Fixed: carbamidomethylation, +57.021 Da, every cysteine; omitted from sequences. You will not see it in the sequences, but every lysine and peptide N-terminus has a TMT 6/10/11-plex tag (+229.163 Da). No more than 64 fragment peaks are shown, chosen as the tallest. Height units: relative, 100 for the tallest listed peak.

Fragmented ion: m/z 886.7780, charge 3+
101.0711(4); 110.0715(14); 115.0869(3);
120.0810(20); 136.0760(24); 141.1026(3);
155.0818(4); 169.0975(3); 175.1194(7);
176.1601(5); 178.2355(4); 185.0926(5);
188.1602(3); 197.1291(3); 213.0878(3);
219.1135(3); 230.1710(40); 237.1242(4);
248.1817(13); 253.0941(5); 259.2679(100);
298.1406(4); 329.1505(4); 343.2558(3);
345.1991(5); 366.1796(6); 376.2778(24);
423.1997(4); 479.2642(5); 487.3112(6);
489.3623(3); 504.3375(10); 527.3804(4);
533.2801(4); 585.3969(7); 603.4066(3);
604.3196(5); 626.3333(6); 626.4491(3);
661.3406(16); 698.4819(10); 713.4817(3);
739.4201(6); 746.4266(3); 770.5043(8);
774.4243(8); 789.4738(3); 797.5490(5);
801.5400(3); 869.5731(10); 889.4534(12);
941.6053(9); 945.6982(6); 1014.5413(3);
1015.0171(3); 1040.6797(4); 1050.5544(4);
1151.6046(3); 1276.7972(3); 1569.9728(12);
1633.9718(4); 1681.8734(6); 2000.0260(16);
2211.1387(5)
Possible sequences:
1) DTSAGIDTTSIFSRPSYVTTYF	high
Formula: C117[13C]4H181N26[15N]O40; Theoretical neutral mass: 2657.3064 Da; Matched intensity: 29%; Bond coverage: 9 of 21; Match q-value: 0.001; Protein match: Heme-degrading monooxygenase HmoB (hmoB, P38049); Location: 142-163; Measured neutral mass: 2657.312 Da; Peptide ends: one end was not made by the enzyme
Identified fragments:
F immonium 120.0810
Y immonium 136.0760
whole tag 230.1710
y2 329.1505
b1 345.1991
b3 533.2801
b4 604.3196
b5 661.3406
a6 746.4266
b6 774.4243
b7 889.4534
b17 2+ 1015.0171
b14 1681.8734
b19-H2O 2211.1387

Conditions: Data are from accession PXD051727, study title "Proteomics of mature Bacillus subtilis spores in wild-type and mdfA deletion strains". The sample derives from Bacillus subtilis PY79. Recorded for this sample: strain: PY79; material: mature spores; extract: high pH reversed-phase peptide fraction; fraction: 4. Protease used: trypsin. Instrument | Orbitrap Fusion.